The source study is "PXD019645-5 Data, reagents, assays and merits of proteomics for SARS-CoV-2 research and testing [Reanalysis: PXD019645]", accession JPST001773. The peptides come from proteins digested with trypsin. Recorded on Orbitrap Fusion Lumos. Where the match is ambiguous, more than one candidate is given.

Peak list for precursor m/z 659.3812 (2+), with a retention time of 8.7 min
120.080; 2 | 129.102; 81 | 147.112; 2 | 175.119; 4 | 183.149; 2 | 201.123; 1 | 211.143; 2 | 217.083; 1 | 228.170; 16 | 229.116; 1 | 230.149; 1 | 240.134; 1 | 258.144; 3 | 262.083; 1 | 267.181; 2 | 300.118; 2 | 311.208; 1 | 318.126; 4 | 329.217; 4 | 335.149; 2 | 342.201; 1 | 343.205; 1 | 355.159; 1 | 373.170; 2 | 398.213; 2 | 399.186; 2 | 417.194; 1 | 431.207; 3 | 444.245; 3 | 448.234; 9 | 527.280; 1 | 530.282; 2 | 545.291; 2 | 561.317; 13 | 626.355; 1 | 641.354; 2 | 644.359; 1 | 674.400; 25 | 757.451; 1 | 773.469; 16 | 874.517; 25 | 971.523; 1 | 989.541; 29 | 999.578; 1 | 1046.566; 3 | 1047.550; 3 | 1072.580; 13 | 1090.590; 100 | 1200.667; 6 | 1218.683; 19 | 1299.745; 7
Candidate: VKTDTVLILC[Carbamidomethyl]R (80%); alternatively VKTDTVIILC[Carbamidomethyl]R (20%)
Leucine and isoleucine cannot be told apart here.
Annotated peaks (first sequence): 175.119 (y1), 201.123 (int. TV), 211.143 (b2-NH3), 217.083 (int. TD), 228.170 (b2), 230.149 (int. KT), 311.208 (b3-H2O), 318.126 (y2-NH3), 329.217 (b3), 335.149 (y2), 417.194 (int. TDTV), 431.207 (y3-NH3), 444.245 (b4), 448.234 (y3), 527.280 (b5-H2O), 545.291 (b5), 561.317 (y4), 626.355 (b6-H2O), 644.359 (b6), 674.400 (y5), 757.451 (b7), 773.469 (y6), 874.517 (y7), 989.541 (y8), 1072.580 (y9-H2O), 1090.590 (y9), 1200.667 (y10-H2O), 1218.683 (y10)